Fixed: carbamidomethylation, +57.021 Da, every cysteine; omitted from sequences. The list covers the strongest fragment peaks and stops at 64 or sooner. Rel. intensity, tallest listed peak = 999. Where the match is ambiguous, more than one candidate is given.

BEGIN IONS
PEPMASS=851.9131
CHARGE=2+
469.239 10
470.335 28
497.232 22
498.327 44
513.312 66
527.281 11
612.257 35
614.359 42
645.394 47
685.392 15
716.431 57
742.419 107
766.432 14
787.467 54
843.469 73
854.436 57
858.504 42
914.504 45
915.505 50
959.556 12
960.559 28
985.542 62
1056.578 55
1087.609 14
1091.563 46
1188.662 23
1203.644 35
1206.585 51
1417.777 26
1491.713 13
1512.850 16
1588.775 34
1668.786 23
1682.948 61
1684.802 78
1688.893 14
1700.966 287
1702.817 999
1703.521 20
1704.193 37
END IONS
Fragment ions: [(1091.563, "y8"), (1206.585, "y9"), (1491.713, "y12"), (1588.775, "y13"), (497.232, "b5"), (612.257, "b6"), (469.239, "a5"), (1702.817, "parent")]
ID: NPDGIDPKELEDFK(hib) 0.30; alternatively NPDGIDPK(hib)ELEDFK 0.05
Observed mass: 1701.812 Da

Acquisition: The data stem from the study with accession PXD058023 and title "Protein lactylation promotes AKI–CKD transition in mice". Organism: Mus musculus. The sample: material: kidney. Protease for the digest: trypsin. MS instrument: timsTOF Pro. Fragment m/z values are singly charged equivalents where a charge could be assigned, and as recorded otherwise.